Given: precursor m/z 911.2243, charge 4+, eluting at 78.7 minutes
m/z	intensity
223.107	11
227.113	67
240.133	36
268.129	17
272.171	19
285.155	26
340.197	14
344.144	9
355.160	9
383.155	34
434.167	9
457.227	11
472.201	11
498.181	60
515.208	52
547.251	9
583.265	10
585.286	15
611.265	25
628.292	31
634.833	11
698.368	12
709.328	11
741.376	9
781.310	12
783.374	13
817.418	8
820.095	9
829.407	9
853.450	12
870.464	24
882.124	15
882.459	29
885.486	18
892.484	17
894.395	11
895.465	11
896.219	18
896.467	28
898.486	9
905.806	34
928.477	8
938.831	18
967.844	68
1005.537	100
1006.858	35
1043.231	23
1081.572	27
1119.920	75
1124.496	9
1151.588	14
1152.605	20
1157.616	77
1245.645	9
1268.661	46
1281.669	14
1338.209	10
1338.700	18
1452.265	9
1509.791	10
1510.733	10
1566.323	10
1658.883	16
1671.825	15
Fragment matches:
  227.11 y2
  340.20 y3
  895.47 y8
  1268.66 y11
  634.83 y11^2
  783.37 y13^2
  1151.59 y20^2
  820.10 y21^3
  882.12 y23^3
  905.81 y24^3
  938.83 y25^3
  967.84 y26^3
  1005.54 y27^3
  1043.23 y28^3
  1081.57 y29^3
  1119.92 y30^3
  1157.62 y31^3
  285.16 b2
  515.21 b4
  628.29 b5
  741.38 b6
  268.13 b2-NH3
  383.16 b3-NH3
  498.18 b4-NH3
  611.27 b5-NH3
  344.14 internal IDD
  457.23 internal IDDI
  882.46 y23^3 13C
Hits:
  [Carbamyl]-QIDDILSVASVRPAVLQVEC[Carbamidomethyl]HPYLAQNELIAH, 99%
Modifications: carbamylation on the N-terminus and carbamidomethylation on C20
Formula: C160H257N45O50S
Calculated mass: 3640.8672 Da
Error: +0.3 ppm
Intensity explained: 64%
Protein: Aldo-keto reductase family 1 member A1 (AKR1A1, P14550)
Position in protein: 168-199
Protein's organism: Homo sapiens

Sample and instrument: The sample was taken from Homo sapiens. The sample: strain: BT-474; material: cultured breast cancer cells; extract: full proteome, hydrophilic strong anion exchange fractionation; fraction: 17. Precursor fragmentation: HCD.